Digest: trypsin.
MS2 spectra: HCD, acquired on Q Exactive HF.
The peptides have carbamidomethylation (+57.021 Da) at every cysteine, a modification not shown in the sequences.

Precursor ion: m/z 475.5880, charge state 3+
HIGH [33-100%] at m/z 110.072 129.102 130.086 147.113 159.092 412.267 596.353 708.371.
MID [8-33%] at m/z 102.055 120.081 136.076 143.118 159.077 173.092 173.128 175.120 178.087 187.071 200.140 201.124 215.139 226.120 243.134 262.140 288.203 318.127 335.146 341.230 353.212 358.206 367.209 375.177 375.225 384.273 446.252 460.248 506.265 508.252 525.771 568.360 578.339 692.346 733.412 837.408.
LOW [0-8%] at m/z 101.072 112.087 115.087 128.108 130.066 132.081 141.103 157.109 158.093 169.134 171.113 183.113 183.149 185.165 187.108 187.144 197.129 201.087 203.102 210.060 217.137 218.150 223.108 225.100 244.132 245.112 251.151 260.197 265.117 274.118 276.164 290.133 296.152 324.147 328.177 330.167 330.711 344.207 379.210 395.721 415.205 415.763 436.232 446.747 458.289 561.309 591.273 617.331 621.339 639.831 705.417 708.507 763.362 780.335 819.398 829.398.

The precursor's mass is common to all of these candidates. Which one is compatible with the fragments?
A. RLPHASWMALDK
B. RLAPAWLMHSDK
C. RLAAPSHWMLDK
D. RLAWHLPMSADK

RLAAPSHWMLDK, listed as C.

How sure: very strong, 99%
Marked peaks: 147.113 [y1] | 262.140 [y2] | 375.225 [y3] | 506.265 [y4] | 692.346 [y5] | 829.398 [y6] | 415.205 [y6^2+] | 341.230 [b3] | 412.267 [b4] | 596.353 [b6] | 733.412 [b7] | 367.209 [b7^2+] | 460.248 [b8^2+] | 525.771 [b9^2+] | 639.831 [b11^2+] | 129.102 [y1-H2O] | 130.086 [y1-NH3] | 244.132 [y2-H2O] | 245.112 [y2-NH3] | 578.339 [b6-H2O] | 358.206 [b7-H2O^2+] | 384.273 [a4] | 568.360 [a6] | 705.417 [a7] | 225.100 [internal SH] | 290.133 [internal WM-CO] | 296.152 [internal HW-CO] | 318.127 [internal WM] | 324.147 [internal HW] | 110.072 [H immonium] | 112.087 [R-NH3 immonium] | 159.092 [W immonium]